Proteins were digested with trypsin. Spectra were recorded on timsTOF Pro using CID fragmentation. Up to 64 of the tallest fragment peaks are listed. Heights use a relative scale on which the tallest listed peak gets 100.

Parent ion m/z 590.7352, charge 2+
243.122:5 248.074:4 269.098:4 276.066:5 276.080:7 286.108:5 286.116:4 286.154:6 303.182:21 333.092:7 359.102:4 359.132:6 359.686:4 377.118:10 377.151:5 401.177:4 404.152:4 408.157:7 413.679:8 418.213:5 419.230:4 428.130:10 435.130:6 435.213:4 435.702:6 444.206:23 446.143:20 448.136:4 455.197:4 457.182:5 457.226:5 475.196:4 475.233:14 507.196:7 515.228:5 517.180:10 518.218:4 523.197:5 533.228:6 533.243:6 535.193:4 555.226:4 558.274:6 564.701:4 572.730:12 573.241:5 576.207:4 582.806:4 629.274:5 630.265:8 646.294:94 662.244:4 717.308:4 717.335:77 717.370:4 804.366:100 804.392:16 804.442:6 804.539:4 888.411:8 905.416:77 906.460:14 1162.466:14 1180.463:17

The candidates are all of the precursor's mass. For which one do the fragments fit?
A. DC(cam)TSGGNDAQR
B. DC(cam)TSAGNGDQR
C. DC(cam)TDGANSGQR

Option B.

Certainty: 0.99
Matched peaks: y2 +QR at 303.182, y3 +D at 418.213, y4 +G at 475.233, y6 +GN at 646.294, y7 +A at 717.335, y8 +S at 804.366, y9 +T at 905.416, y10^2 +C(cam) at 533.228, b2 +DC(cam) at 276.066, b3 +T at 377.118, b5 +SA at 535.193, y2-NH3 at 286.154, y3-NH3 at 401.177, y4-H2O at 457.226, y6-NH3 at 629.274, y9-H2O^2 at 444.206, b3-H2O at 359.102, b4-H2O at 446.143, b5-H2O at 517.180, a2 at 248.074